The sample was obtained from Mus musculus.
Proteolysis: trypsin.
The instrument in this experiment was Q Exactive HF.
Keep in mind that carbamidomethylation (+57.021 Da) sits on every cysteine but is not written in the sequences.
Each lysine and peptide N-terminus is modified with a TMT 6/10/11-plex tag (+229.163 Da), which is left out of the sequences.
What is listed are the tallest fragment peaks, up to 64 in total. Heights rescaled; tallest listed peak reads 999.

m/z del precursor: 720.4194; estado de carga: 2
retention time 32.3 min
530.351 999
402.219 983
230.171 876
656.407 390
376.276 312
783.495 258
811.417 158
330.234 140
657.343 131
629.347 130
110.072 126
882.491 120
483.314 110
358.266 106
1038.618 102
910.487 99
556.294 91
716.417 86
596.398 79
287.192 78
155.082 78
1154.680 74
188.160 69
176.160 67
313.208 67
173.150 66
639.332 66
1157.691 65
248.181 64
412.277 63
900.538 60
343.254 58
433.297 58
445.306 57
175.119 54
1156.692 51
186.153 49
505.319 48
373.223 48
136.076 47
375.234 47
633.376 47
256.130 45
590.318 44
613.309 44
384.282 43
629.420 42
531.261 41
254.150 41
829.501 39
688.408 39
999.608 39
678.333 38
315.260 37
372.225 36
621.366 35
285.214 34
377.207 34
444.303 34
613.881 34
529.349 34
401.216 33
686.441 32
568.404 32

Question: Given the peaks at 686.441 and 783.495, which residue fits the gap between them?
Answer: Peak-to-peak difference 97.054; matches proline (P), residue mass 97.053.

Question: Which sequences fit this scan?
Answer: {"GDPGTPGVPGK": 0.99}

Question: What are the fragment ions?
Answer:
- y3, 530.351
- b2, 402.219
- cleaved tag, 230.171
- y1, 376.276
- y6, 783.495
- b7, 811.417
- b5, 657.343
- a5, 629.347
- a8, 882.491
- y1-H2O, 358.266
- y9, 1038.618
- b8, 910.487
- b4, 556.294
- b1, 287.192
- int PG, 155.082
- b5-H2O, 639.332
- y2, 433.297
- int PGT, 256.130
- y4, 629.420
- int PGV, 254.150
- y5, 686.441

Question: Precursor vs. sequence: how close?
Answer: Taking 720.4166 as the calculated m/z, the error equals +3.9 ppm.